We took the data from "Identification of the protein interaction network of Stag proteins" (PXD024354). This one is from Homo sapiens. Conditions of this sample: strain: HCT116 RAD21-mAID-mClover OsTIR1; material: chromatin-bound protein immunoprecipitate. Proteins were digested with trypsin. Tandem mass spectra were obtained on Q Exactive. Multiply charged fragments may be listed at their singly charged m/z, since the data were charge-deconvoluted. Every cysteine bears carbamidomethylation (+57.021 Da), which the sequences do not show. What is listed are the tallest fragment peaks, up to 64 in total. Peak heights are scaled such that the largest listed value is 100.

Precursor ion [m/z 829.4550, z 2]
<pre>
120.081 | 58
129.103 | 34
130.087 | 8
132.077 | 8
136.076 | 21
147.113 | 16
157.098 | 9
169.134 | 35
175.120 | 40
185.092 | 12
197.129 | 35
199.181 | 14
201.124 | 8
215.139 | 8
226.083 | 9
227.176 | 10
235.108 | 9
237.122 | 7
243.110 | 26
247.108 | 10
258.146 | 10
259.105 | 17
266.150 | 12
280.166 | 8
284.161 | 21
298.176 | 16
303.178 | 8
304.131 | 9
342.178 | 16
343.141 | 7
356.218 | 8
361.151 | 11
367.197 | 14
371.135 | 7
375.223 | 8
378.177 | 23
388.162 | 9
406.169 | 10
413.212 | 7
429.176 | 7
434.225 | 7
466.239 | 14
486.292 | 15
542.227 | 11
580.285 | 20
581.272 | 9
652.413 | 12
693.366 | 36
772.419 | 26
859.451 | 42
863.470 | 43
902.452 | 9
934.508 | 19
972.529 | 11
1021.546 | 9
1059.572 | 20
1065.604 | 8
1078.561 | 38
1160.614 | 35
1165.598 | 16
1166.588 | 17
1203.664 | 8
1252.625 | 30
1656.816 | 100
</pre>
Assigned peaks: 147.113 -> y(1)+ +K | 434.225 -> y(4)+ +ASE | 772.419 -> y(7)+ +PIQ | 859.451 -> y(8)+ +S | 972.529 -> y(9)+ +I | 1059.572 -> y(10)+ +S | 1160.614 -> y(11)+ +T | 215.139 -> b(2)+ +LT | 129.103 -> y(1)-H2O+ | 130.087 -> y(1)-NH3+ | 258.146 -> y(2)-H2O+ | 197.129 -> b(2)-H2O+ | 284.161 -> b(3)-H2O+ | 280.166 -> internal PVT-H2O | 298.176 -> internal PVT
Best hit: LTSPVTSISPIQASEK, 0.99
Modified residues: none | Molecular formula: C72H124N18O26 | Mass error: +1.2 ppm | Share of listed intensity explained: 26% | Bond coverage: 8 of 15 | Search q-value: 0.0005 | Organism: Homo sapiens | Neutral mass: 1656.895 Da | Order not fixed by the main ion series: L1-T2, S3-V5, P10-Q12, A13-E15